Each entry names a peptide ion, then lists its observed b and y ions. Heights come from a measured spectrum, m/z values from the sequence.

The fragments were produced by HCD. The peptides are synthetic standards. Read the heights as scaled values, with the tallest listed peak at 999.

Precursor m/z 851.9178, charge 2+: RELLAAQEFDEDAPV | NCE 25
215.139 999 y2
286.176 50 y3
399.235 20 b3
456.251 10 b8++
512.319 60 b4
583.356 70 b5
587.299 20 b10++
651.820 20 b11++
654.393 70 b6
709.333 100 b12++
744.852 40 b13++
782.452 70 b7
911.495 80 b8
1058.563 50 b9
1173.590 40 b10
1302.632 20 b11
1417.685 100 y13
1488.697 410 b13

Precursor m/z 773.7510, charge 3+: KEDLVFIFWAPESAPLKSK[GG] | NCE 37
187.090 70 b3++
258.145 30 b2
261.156 110 y1
343.713 60 y5++
348.188 10 y2
373.172 50 b3
423.242 20 b7++
476.283 320 y3
486.256 50 b4
535.796 190 y9++
585.324 180 b5
589.367 90 y4
686.420 999 y5
732.393 330 b6
757.457 160 y6
844.489 380 y7
845.477 480 b7
973.531 200 y8
986.533 20 b17++
992.545 350 b8
1070.584 569 y9
1141.621 70 y10
1178.625 40 b9
1249.662 50 b10
1327.700 20 y11

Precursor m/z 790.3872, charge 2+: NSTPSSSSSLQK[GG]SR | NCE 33
175.119 30 y1
202.082 190 b2
262.151 70 y2
303.130 70 b3
504.289 100 y3
547.283 30 y9++
590.799 30 y10++
632.347 120 y4
639.326 649 y11++
689.850 130 y12++
733.366 10 y13++
745.432 70 y5
832.464 130 y6
919.496 160 y7
1006.528 200 y8
1093.560 220 y9
1180.592 190 y10
1277.644 999 y11
1378.692 30 y12

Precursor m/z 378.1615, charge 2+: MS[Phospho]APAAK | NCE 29
147.113 260 y1
193.624 170 y4++
218.150 430 y2
289.187 120 y3
299.046 50 b2
370.083 40 b3
386.240 999 y4
457.277 220 y5
624.275 120 y6